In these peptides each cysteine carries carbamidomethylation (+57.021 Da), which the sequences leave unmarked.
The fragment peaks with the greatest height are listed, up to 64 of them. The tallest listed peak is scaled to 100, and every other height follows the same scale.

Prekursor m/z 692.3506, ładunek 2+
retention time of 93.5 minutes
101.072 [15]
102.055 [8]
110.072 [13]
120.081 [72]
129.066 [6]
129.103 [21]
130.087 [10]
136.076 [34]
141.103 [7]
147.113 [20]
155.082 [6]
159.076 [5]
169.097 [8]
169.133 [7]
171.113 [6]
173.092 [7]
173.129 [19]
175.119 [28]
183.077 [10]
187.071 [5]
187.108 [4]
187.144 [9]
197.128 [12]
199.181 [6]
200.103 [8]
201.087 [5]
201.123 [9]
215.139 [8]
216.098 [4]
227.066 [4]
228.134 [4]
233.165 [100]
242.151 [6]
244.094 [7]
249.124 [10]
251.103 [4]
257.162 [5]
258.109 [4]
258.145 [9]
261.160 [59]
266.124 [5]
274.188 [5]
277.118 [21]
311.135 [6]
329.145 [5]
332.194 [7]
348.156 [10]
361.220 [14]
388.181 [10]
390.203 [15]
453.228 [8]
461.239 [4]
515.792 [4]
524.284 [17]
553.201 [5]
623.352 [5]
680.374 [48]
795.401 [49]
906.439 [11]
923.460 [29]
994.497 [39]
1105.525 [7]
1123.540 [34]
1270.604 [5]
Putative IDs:
1) LFEAQN[Deamidated]GVYSVR, 99%
Theoretical neutral mass: 1382.6830 Da
Precursor error: +2.6 ppm
Share of listed intensity explained: 76%
Species: Caenorhabditis elegans
Precursor neutral mass: 1382.687 Da
Matched peaks: 175.12 y1 | 274.19 y2 | 361.22 y3 | 524.28 y4 | 623.35 y5 | 680.37 y6 | 795.40 y7 | 923.46 y8 | 994.50 y9 | 1123.54 y10 | 1270.60 y11 | 261.16 b2 | 390.20 b3 | 461.24 b4 | 257.16 y2-NH3 | 906.44 y8-NH3 | 453.23 y8-H2O++ | 1105.53 y10-H2O | 233.17 a2 | 169.10 int(SV-H2O) | 173.09 int(EA-CO) | 183.08 int(EA-H2O) | 187.11 int(SV) | 200.10 int(AQ) | 201.09 int(EA) | 216.10 int(QN[Deamidated]-CO) | 244.09 int(QN[Deamidated]) | 249.12 int(FE-CO) | 251.10 int(YS) | 277.12 int(FE) | 311.14 int(EAQ-H2O) | 329.15 int(EAQ) | 348.16 int(FEA) | 101.07 immonium Q | 102.06 immonium E | 120.08 immonium F | 136.08 immonium Y

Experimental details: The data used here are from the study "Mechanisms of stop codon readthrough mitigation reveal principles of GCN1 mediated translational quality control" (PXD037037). Organisms in this study: Caenorhabditis elegans and Homo sapiens. Digestion protease: trypsin. Measured on Q Exactive HF (HCD).